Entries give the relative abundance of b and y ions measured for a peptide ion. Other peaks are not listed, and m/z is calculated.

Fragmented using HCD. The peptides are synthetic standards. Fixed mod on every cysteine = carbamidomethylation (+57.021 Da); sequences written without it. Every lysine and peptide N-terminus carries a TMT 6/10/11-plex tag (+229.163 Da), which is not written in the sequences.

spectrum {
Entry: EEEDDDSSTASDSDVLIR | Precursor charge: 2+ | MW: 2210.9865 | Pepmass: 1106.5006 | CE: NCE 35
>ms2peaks
175.119(50) = y1
288.203(9) = y2
359.213(33) = b1
401.287(14) = y3
488.255(27) = b2
500.355(100) = y4
615.382(6) = y5
617.298(21) = b3
702.414(85) = y6
732.325(39) = b4
817.441(8) = y7
847.352(41) = b5
904.473(9) = y8
962.379(67) = b6
975.511(10) = y9
1049.411(17) = b7
1076.558(8) = y10
1136.443(13) = b8
1163.590(8) = y11
1237.491(13) = b9
1250.622(62) = y12
1308.528(13) = b10
1365.649(29) = y13
1395.560(5) = b11
1480.676(25) = y14
1510.587(22) = b12
1595.703(10) = y15
1597.619(3) = b13
1712.646(28) = b14
1724.746(7) = y16
1811.714(5) = b15
1853.788(7) = y17
}

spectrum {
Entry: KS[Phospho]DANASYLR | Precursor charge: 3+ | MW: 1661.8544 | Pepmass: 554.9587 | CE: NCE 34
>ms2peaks
175.119(100) = y1
288.203(6) = y2
294.218(36) = b1 2+
377.717(22) = b2 2+
435.230(98) = b3 2+
470.749(15) = b4 2+
527.770(26) = b5 2+
538.298(9) = y4
563.289(24) = b6 2+
606.805(8) = b7 2+
609.336(17) = y5
688.337(6) = b8 2+
723.378(17) = y6
744.879(15) = b9 2+
794.416(65) = y7
909.442(23) = y8
}

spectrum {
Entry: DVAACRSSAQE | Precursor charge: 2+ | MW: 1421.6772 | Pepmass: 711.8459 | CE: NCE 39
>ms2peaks
148.060(4) = y1
276.119(10) = y2
345.197(100) = b1
347.156(3) = y3
444.266(36) = b2
451.739(21) = b6 2+
495.255(5) = b7 2+
515.303(46) = b3
538.771(7) = b8 2+
574.290(6) = b9 2+
586.340(58) = b4
638.319(19) = b10 2+
677.321(5) = y6
746.370(17) = b5
837.352(5) = y7
908.389(9) = y8
979.426(20) = y9
1078.495(37) = y10
}

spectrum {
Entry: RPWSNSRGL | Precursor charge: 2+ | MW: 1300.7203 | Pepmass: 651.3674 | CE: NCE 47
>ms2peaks
132.102(19) = y1
189.123(20) = y2
386.271(68) = b1
432.257(15) = y4
435.743(9) = b5 2+
483.324(8) = b2
546.299(13) = y5
585.820(8) = b8 2+
633.331(25) = y6
819.411(15) = y7
870.478(10) = b5
916.464(100) = y8
957.510(15) = b6
}

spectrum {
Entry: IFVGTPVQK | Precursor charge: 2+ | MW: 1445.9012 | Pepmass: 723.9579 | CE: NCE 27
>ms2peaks
343.254(100) = b1
589.391(50) = b3
700.456(100) = y4
747.460(50) = b5
858.525(50) = y6
}

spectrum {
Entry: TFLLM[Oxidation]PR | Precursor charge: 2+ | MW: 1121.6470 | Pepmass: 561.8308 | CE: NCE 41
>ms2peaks
175.119(21) = y1
272.172(29) = y2
331.218(24) = b1
478.286(54) = b2
532.291(2) = y4
591.370(100) = b3
645.375(2) = y5
704.454(56) = b4
792.444(2) = y6
851.490(2) = b5
}

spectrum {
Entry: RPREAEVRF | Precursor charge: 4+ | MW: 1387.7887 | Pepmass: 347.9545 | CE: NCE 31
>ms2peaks
166.086(38) = y1
193.639(54) = b1 2+
213.813(15) = b3 3+
256.827(31) = b4 3+
280.506(15) = b5 3+
322.187(77) = y2
323.521(62) = b6 3+
421.256(100) = y3
484.777(46) = b6 2+
502.270(54) = y8 2+
534.312(23) = b7 2+
550.298(38) = y4
621.336(31) = y5
}